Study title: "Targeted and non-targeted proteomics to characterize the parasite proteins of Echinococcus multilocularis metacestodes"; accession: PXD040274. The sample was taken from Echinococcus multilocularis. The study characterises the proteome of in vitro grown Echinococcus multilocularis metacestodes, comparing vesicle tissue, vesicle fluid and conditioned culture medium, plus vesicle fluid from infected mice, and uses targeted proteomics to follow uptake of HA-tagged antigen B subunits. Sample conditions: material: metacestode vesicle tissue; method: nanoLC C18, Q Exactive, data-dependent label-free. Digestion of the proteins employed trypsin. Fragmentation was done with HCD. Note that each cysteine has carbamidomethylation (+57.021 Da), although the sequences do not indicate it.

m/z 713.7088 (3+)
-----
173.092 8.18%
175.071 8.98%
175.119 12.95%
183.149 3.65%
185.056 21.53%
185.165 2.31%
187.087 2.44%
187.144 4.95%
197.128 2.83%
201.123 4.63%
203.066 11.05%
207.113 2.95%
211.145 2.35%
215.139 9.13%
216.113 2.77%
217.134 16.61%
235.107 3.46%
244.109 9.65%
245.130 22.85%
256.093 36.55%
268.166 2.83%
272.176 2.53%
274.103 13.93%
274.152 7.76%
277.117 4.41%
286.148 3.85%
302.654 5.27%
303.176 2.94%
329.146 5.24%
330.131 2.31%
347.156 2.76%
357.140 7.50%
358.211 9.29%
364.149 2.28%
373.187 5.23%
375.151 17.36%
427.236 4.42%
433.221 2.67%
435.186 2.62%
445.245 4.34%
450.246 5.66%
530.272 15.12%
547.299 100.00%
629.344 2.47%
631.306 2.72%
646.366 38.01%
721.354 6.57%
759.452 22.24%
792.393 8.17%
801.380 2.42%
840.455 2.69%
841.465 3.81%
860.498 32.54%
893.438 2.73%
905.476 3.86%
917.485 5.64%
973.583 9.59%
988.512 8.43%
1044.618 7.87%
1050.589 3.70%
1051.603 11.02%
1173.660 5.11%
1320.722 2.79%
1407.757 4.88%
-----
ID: DSATPFLSFEALTLVPFQR (confident)
Elemental formula: C100H151N23O29
Monoisotopic mass: 2138.1048 Da
Precursor error: -0.1 ppm
Explained intensity: 84%
Bond coverage: 15 of 18
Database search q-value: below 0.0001
Protein match: Xaa pro aminopeptidase (EmuJ_000864100, A0A068YFP8)
Species: Echinococcus multilocularis
Order not fixed by the main ion series: D1-S2, P5-L7
What each peak is:
-----
173.092 8.18% internal AT
175.071 8.98% a2
175.119 12.95% y1
183.149 3.65% ?
185.056 21.53% b2-H2O
185.165 2.31% ?
187.087 2.44% ?
187.144 4.95% internal LT-CO
197.128 2.83% internal VP
201.123 4.63% internal LS
203.066 11.05% b2
207.113 2.95% internal SF-CO
211.145 2.35% ?
215.139 9.13% internal LT
216.113 2.77% ?
217.134 16.61% internal PF-CO
235.107 3.46% internal SF
244.109 9.65% ?
245.130 22.85% internal PF
256.093 36.55% b3-H2O
268.166 2.83% ?
272.176 2.53% ?
274.103 13.93% b3
274.152 7.76% y4 2+
277.117 4.41% internal FE
286.148 3.85% y2-NH3
302.654 5.27% ?
303.176 2.94% y2
329.146 5.24% ?
330.131 2.31% ?
347.156 2.76% a4
357.140 7.50% b4-H2O
358.211 9.29% internal PFL
364.149 2.28% internal SFE
373.187 5.23% internal PFQ
375.151 17.36% b4
427.236 4.42% ?
433.221 2.67% y3-NH3
435.186 2.62% internal SFEA
445.245 4.34% internal PFLS
450.246 5.66% y3
530.272 15.12% y4-NH3
547.299 100.00% y4
629.344 2.47% y5-NH3
631.306 2.72% ?
646.366 38.01% y5
721.354 6.57% internal PFLSFE
759.452 22.24% y6
792.393 8.17% ?
801.380 2.42% b8-H2O
840.455 2.69% ?
841.465 3.81% ?
860.498 32.54% y7
893.438 2.73% ?
905.476 3.86% ?
917.485 5.64% ?
973.583 9.59% y8
988.512 8.43% ?
1044.618 7.87% y9
1050.589 3.70% ?
1051.603 11.02% ?
1173.660 5.11% y10
1320.722 2.79% y11
1407.757 4.88% y12
-----